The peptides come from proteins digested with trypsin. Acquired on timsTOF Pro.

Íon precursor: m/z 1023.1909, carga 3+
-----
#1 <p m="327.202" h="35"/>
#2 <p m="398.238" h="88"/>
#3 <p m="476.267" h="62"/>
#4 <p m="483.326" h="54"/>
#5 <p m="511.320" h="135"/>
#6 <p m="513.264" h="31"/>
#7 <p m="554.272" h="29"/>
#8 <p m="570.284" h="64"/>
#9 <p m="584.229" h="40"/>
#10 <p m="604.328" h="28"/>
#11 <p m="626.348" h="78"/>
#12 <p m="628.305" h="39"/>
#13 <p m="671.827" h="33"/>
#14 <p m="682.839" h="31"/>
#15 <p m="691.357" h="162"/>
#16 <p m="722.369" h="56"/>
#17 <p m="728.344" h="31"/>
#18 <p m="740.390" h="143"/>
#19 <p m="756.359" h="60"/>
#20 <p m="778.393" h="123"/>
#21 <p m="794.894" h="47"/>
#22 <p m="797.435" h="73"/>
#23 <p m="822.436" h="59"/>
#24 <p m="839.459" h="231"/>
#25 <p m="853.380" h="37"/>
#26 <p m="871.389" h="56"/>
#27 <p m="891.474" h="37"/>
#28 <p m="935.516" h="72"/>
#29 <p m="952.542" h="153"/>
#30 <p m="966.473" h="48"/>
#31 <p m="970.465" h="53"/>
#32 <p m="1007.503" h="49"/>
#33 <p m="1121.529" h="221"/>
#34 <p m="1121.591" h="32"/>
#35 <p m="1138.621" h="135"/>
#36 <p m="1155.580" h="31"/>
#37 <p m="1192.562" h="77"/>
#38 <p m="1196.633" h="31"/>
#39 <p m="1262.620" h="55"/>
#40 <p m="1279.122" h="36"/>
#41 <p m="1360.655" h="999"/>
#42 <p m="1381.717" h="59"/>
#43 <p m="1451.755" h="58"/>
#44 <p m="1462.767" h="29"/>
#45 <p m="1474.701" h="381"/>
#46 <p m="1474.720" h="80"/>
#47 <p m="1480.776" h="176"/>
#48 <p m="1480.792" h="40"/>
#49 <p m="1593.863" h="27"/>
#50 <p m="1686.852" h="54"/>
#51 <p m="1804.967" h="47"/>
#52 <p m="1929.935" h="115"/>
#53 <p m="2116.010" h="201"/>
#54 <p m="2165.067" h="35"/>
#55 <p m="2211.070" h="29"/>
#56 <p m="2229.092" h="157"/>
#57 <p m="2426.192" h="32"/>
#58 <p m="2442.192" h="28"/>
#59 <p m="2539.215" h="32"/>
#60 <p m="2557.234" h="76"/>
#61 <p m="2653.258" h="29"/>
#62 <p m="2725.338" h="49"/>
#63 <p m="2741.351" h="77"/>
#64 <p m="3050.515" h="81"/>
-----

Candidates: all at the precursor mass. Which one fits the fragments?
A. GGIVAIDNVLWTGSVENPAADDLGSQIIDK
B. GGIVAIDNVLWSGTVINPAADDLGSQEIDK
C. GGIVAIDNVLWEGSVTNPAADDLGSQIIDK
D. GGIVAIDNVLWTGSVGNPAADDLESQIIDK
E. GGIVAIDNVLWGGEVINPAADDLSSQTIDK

E, peptide GGIVAIDNVLWGGEVINPAADDLSSQTIDK.

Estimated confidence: confident, 99%
Assignments:
mz,ion
327.202,b4
398.238,b5
476.267,y4
483.326,a6
511.320,b6
604.328,y5
626.348,b7
671.827,y13-H2O^2
691.357,y6
740.390,b8
778.393,y7
822.436,b9-NH3
839.459,b9
891.474,y8
935.516,b10-NH3
952.542,b10
1121.529,y10
1121.591,b11-NH3
1138.621,b11
1155.580,y22-H2O^2
1192.562,y11
1279.122,y24^2
1360.655,y13
1381.717,b14
1462.767,b15-H2O
1474.701,y14
1480.776,b15
1593.863,b16
1686.852,y16
1804.967,b18
1929.935,y19
2116.010,y20
2211.070,y21-H2O
2229.092,y21
2442.192,y23
2539.215,y24-H2O
2557.234,y24
2741.351,y26